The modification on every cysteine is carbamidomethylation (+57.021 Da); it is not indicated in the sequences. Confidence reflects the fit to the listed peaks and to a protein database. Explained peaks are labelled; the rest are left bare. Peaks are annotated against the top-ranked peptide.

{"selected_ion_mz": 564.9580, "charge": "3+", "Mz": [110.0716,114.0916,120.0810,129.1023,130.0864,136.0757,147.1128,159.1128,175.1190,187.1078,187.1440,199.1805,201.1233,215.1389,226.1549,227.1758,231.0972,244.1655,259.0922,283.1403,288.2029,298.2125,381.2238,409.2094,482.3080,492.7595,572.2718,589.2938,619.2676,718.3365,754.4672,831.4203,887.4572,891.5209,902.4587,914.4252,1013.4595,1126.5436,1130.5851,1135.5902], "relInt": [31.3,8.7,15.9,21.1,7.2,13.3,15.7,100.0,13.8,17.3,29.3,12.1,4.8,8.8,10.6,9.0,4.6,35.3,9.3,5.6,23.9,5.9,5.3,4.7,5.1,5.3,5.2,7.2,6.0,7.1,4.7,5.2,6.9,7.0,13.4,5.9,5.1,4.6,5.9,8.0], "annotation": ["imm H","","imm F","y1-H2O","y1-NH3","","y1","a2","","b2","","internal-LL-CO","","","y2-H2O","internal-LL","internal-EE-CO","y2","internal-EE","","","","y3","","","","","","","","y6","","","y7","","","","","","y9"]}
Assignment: SVEEIDEHFLLHPK - 99%
PTMs: none
Monoisotopic mass: 1691.8519 Da
Error: +0.2 ppm
Bonds covered: 7 of 13
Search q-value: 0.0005
Measured neutral mass: 1691.852 Da
Order taken from the database: S1-V2, E3-I5, D6-E7, F9-L11

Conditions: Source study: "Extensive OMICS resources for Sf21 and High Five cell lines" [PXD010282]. The study covers Spodoptera frugiperda and Trichoplusia ni. Experimental condition: strain: Sf21; material: cells; extract: tryptic peptides, high pH reversed-phase prefractionated; method: MaxQuant Andromeda peak list, HCD FTMS. The sample was digested using trypsin. The peak lists were processed by MaxQuant, which moves fragments of known charge to their 1+ m/z.